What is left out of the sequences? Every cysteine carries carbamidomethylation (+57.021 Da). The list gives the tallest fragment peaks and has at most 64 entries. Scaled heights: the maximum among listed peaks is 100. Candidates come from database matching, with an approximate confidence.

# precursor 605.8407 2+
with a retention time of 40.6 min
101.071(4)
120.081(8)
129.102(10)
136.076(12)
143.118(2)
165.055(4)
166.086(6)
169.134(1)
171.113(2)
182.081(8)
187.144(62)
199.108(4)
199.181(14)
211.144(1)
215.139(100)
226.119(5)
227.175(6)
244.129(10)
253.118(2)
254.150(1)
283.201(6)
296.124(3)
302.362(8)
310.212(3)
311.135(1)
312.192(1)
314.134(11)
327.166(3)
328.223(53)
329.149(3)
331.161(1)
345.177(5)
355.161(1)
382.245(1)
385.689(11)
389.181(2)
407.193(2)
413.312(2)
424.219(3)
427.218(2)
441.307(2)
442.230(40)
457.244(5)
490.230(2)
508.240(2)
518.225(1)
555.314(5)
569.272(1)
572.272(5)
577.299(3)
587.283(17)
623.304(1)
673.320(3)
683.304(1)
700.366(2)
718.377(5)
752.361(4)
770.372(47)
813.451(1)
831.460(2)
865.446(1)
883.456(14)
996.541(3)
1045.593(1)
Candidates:
- TLIIPTDKYF (confidence 0.99)
Calculated monoisotopic mass: 1209.6645 Da
Intensity explained: 82%
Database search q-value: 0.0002
Precursor neutral mass: 1209.667 Da
Peptide ends: one end was not made by the enzyme
Residues whose order the peaks leave open: none
Annotation:
mz,ion
166.086,y1 +F
329.149,y2 +Y
457.244,y3 +K
572.272,y4 +D
673.320,y5 +T
770.372,y6 +P
385.689,y6 2+
883.456,y7 +I
442.230,y7 2+
996.541,y8 +I
555.314,y9 2+ +L
215.139,b2 +TL
328.223,b3 +I
441.307,b4 +I
1045.593,b9
752.361,y6-H2O
865.446,y7-H2O
310.212,b3-H2O
187.144,a2
413.312,a4
171.113,int PT-CO
199.108,int PT
199.181,int LI-CO
211.144,int IP
227.175,int LI
244.129,int DK
296.124,int PTD-H2O
312.192,int IPT
314.134,int PTD
327.166,int TDK-H2O
345.177,int TDK
407.193,int DKY
427.218,int IPTD
508.240,int TDKY
120.081,imm. F
136.076,imm. Y

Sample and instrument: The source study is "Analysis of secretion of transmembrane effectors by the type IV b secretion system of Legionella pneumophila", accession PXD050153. The sample derives from Legionella pneumophila. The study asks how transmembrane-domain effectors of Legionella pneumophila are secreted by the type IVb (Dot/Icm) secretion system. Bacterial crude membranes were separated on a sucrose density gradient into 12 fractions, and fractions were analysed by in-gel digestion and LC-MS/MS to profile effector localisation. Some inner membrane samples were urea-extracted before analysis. Sucrose gradient membrane fractionation into 12 fractions, optional 8 M urea extraction, SDS-PAGE, in-gel trypsin/chymotrypsin digestion; Easy-nLC 1200 reversed phase 57 or 87 min gradient, Q Exactive HF data-dependent HCD. The digest was prepared with trypsin. The method of fragmentation was HCD.